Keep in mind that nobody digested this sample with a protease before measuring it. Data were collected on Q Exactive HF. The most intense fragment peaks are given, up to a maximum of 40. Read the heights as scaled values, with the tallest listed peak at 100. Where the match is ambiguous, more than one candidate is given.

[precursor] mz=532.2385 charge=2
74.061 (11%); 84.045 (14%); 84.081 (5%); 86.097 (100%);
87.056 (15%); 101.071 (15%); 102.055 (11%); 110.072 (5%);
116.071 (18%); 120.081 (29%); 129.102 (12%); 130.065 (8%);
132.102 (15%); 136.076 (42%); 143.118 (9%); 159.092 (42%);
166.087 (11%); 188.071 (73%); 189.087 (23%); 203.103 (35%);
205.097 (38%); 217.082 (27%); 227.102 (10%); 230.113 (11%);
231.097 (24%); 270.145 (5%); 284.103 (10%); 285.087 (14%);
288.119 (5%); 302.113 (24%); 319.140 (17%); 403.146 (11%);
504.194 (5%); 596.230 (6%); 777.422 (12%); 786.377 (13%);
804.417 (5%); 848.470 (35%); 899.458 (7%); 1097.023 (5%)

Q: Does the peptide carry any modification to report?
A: Negative.

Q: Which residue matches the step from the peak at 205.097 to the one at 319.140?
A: A difference of 114.043 is observed; it matches asparagine (N), residue mass 114.043.

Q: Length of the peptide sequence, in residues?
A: 9 residues.

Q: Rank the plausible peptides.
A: TEGDTQLNW (prob. 0.99)

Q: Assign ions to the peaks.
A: y1 205.097, y2 319.140, b2 231.097, b3 288.119, b4 403.146, b5 504.194, y2-NH3 302.113, a1 74.061, a2 203.103, internal DT-CO 189.087, internal DT 217.082, internal TQ 230.113, imm. E-H2O 84.045, imm. L/I 86.097, imm. N 87.056, imm. Q 101.071, imm. E 102.055, imm. W 159.092